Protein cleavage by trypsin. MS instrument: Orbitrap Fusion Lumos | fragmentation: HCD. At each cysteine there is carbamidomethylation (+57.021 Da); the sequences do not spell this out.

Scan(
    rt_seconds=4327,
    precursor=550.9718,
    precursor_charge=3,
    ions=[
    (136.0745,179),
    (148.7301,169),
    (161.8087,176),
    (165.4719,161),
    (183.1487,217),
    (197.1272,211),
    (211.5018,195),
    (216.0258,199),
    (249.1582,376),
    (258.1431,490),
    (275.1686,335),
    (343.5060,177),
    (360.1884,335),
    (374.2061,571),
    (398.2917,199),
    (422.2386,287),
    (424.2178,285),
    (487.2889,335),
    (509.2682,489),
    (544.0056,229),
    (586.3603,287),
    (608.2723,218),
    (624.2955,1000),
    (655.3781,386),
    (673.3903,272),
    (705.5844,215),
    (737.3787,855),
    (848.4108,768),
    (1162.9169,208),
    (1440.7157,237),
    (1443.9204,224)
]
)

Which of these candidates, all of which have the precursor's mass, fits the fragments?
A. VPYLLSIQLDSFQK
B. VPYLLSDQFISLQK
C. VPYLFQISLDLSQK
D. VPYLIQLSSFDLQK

The answer is A. The matched b and y ions number 9 for A, 5 for B, 3 for C and 5 for D.

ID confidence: 99%
Fragment assignments:
m/z 275.1686: y2
m/z 422.2386: y3
m/z 509.2682: y4
m/z 624.2955: y5
m/z 737.3787: y6
m/z 197.1272: b2
m/z 360.1884: b3
m/z 586.3603: b5
m/z 673.3903: b6
m/z 258.1431: y2-NH3
m/z 848.4108: y7-NH3
m/z 424.2178: y7-H2O^2
m/z 655.3781: b6-H2O
m/z 374.2061: internal PYL
m/z 487.2889: internal PYLL
m/z 136.0745: imm Y